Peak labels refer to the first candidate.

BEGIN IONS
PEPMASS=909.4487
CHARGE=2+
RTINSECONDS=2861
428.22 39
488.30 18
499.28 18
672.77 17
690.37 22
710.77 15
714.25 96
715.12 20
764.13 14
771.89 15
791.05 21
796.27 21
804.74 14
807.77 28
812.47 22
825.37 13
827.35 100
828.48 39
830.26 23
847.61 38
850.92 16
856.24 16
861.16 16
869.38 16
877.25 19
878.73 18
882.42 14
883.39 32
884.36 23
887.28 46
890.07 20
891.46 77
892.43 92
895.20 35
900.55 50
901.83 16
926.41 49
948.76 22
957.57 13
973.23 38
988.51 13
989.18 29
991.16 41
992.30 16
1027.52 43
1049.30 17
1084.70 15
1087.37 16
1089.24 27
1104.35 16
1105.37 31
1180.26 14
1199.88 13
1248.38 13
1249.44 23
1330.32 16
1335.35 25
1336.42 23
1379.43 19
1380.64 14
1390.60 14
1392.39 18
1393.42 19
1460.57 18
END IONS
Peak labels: 488.30 y_4; 714.25 y_6 +PE; 827.35 y_7 +L; 926.41 y_8 +V; 1027.52 y_9 +T; 690.37 y_12^2 +TNH; 771.89 y_13^2 +Y; 1104.35 b_10; 973.23 b_9-H2O; 1087.37 b_10-NH3; 900.55 parent-H2O^2; 715.12 y_6+i; 828.48 y_7+i
Likeliest peptide: TCAYTNHTVLPEALER (prob. 99%)
Modified residues: none
Theoretical neutral mass: 1816.8778 Da
Precursor error: +2.8 ppm
Backbone bonds with an ion: 7 of 15
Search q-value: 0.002

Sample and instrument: Protease used: trypsin. The spectra were recorded with CID fragmentation. Low-resolution MS/MS; allow 0.5 m/z on fragment masses.